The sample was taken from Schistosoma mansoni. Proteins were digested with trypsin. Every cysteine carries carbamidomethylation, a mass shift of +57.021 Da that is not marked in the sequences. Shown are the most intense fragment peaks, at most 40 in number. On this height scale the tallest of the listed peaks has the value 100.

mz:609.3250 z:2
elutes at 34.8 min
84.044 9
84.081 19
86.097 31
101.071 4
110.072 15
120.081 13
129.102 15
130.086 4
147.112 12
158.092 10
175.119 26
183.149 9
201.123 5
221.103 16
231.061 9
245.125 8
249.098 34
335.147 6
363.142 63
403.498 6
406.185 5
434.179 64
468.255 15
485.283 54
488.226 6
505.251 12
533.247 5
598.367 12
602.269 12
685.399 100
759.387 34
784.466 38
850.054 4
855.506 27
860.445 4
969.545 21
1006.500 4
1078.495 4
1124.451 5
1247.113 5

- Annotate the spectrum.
  y1 175.119, y4 485.283, y5 598.367, y6 685.399, y7 784.466, y8 855.506, y9 969.545, b2 249.098, b3 363.142, b4 434.179, b5 533.247, y1-NH3 158.092, y4-NH3 468.255, b6-H2O 602.269, a1 84.044, a2 221.103, a3 335.147, a4 406.185, a5 505.251, SI internal 201.123, imm. L/I 86.097, imm. Q 101.071, imm. H 110.072

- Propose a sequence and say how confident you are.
  [-17.0265]-QHNAVSIPVNR
Conf.: almost certain, 99%
Close rivals: none close

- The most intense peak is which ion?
  At m/z 685.399: y6, corresponding to the last 6 residues (SIPVNR), charge 1+.

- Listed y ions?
  y1, y4, y5, y6, y7, y8 and y9.

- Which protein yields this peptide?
  Major egg antigen (P12812), residues 6 to 16; it is shared, with other genes numbering 6.

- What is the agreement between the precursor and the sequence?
  The calculated m/z is 609.3229, so the error is +3.4 ppm.